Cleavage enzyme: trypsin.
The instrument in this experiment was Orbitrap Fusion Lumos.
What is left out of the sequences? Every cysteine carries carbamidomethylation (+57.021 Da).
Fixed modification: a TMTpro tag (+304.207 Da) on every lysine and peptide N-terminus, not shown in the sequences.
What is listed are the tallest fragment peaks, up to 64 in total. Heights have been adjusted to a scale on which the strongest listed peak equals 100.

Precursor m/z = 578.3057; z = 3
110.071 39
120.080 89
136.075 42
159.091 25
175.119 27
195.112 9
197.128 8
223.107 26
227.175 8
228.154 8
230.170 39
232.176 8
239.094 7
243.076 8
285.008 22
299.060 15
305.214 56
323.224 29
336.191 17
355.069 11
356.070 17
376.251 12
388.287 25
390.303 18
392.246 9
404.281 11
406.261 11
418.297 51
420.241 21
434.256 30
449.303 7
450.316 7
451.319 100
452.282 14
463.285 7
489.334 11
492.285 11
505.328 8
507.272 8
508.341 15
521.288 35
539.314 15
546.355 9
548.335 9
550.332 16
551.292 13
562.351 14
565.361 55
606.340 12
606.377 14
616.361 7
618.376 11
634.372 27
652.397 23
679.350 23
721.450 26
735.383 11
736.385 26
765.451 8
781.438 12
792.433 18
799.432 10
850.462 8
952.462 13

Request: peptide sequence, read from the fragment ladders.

Precursor m/z 578.3057 at 3+ works out to 1731.895 Da neutral mass.

y series, C-terminal residue first, counted from water plus a proton (19.018):
y1 175.119: +156.101 = R
y 551.292: +376.173 = residues left unassigned
y 679.350: +128.058 = Q
y 792.433: +113.083 = L/I
y 952.462: +160.029 = C(+57.02)
End of the y ladder to MH+: 780.44 = residues left unassigned

The b-ion series, read from the N-terminus, with a start of 1.007 (one proton):
b1 434.256: +433.249 = E with the terminal +304.21
b2 521.288: +87.032 = S
b3 634.372: +113.084 = L/I
b4 781.438: +147.066 = F

That gives ESLFCLQ[376.173]R; these steps do not settle the rest. I and L are not distinguished.

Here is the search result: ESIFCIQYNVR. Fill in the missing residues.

376.173: YNV, 376.175 by calculation
Whole peptide: calculated 1731.894 Da, measured 1731.895.

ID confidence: secure, 99%
Peak identities:
120.080 imm. F
136.075 imm. Y
175.119 y1
305.214 intact tag
406.261 a1
434.256 b1
521.288 b2
551.292 y4
606.377 a3
616.361 b3-H2O
634.372 b3
679.350 y5
781.438 b4
792.433 y6
952.462 y7